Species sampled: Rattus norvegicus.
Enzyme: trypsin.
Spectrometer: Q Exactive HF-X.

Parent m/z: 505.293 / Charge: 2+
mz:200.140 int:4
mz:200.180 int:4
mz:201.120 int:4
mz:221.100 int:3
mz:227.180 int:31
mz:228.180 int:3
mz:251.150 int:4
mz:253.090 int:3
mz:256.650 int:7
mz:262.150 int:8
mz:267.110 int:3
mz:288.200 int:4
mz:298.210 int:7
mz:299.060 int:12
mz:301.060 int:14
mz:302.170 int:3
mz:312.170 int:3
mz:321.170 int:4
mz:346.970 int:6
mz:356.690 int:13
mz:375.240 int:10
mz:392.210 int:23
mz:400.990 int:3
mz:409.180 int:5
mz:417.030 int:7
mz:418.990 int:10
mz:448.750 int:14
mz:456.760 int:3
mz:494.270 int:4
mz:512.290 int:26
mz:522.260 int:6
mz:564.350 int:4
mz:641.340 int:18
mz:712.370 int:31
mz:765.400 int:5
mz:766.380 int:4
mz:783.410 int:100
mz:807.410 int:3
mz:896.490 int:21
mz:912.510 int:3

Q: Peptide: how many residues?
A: Number of residues: 9.

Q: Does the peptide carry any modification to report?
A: No.

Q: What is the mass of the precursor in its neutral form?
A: 1008.571 Da. Working: subtract the proton mass 1.00728 from the m/z, then multiply by 2.

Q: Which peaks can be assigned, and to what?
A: y2 +SR 262.150; y3 +L 375.240; y4 +H 512.290; y4 2+ 256.650; y5 +E 641.340; y5 2+ 321.170; y6 +A 712.370; y6 2+ 356.690; y7 +A 783.410; y7 2+ 392.210; y8 +L 896.490; y8 2+ 448.750; b3 +ILA 298.210; y5-H2O 2+ 312.170; y7-H2O 765.400; y7-NH3 766.380; HL internal 251.150; EH internal 267.110; AAEH internal 409.180

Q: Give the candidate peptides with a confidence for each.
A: ILAAEHLSR (99%)